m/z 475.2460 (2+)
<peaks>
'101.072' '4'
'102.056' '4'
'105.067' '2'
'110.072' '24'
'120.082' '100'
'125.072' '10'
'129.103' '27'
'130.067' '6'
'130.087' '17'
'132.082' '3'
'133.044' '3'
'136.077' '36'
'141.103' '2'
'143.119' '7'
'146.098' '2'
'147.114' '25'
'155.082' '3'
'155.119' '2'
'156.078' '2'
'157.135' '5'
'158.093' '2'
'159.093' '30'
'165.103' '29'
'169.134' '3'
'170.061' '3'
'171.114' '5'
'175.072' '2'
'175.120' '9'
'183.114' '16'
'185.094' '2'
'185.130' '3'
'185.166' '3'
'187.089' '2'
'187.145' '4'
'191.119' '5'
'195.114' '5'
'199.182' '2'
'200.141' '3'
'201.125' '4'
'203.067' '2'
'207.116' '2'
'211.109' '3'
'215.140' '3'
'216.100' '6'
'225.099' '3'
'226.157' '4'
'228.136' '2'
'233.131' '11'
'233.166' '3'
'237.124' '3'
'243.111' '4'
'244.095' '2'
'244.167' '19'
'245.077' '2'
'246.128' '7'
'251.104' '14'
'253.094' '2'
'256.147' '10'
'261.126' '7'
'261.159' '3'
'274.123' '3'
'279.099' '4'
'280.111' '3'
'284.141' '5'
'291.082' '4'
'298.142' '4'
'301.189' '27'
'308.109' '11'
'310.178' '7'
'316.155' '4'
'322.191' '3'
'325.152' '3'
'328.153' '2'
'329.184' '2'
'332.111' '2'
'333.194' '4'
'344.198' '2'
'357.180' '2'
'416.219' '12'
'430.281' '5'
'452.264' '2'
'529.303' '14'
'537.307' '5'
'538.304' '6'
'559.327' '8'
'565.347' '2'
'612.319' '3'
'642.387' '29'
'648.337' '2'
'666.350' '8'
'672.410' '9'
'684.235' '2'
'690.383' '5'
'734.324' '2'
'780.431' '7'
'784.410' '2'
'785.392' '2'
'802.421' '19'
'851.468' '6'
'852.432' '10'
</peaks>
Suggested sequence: FC[+57.0215]IIDGPK (prob. 0.99)
Formula: C43H68N10O12S; Calculated monoisotopic mass: 948.4739 Da; Cleavages seen: 7 of 7; Precursor neutral mass: 948.477 Da
What each peak is:
147.11  y1
244.17  y2
301.19  y3
416.22  y4
529.30  y5
642.39  y6
802.42  y7
308.11  b2
129.10  y1-H2O
130.09  y1-NH3
226.16  y2-H2O
256.15  y5-H2O++
784.41  y7-H2O
785.39  y7-NH3
280.11  a2
120.08  imm. F
133.04  imm. C(cam)

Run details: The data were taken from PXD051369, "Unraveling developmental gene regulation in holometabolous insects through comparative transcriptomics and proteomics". Species of origin: Bombyx mori. Experimental condition: material: whole animal; time: egg, freshly laid (white); stage: egg. Cleavage enzyme: trypsin. Data were collected with HCD fragmentation on Orbitrap Exploris 480.